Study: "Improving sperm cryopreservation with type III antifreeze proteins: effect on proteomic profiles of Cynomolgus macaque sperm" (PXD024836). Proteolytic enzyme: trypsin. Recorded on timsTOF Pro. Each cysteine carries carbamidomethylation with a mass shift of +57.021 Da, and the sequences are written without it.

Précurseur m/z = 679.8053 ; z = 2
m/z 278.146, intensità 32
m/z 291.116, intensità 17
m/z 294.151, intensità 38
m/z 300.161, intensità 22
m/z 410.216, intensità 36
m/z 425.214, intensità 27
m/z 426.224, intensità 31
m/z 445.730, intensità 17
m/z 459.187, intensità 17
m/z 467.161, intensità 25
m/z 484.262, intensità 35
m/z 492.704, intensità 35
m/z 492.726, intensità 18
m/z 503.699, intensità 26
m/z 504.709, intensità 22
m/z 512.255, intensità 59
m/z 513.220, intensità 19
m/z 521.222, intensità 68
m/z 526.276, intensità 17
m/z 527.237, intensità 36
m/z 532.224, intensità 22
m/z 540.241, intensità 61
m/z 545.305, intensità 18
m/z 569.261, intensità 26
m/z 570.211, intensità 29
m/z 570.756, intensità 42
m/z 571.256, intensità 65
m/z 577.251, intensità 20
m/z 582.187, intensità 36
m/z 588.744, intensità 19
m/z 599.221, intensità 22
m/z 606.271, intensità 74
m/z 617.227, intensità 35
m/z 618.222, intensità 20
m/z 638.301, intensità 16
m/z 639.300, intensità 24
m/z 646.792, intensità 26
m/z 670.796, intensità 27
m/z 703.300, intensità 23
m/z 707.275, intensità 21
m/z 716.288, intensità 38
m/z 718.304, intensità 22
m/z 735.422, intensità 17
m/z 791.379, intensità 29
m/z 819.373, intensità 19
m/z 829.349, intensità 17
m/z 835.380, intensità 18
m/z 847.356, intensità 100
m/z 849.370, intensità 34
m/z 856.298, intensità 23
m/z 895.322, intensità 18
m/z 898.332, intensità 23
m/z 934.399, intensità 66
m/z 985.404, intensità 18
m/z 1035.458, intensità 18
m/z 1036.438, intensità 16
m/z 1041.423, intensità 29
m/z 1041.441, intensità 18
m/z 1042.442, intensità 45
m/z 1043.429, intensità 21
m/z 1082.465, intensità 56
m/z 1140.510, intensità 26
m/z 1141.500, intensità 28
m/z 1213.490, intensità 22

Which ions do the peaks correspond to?
278.146 -> y2; 294.151 -> internal VGH; 425.214 -> y3; 484.262 -> a5; 492.704 -> y8^2+; 512.255 -> b5; 521.222 -> y9^2+; 532.224 -> b10-H2O^2+; 540.241 -> y4; 570.756 -> y10^2+; 606.271 -> y11^2+; 638.301 -> b7-H2O; 670.796 -> prec-H2O^2+; 703.300 -> y5; 791.379 -> a8; 819.373 -> b8; 829.349 -> y7-H2O; 847.356 -> y7; 934.399 -> b9; 1041.441 -> y9; 1140.510 -> y10

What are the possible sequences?
FAVGHGSYDFMK (0.99)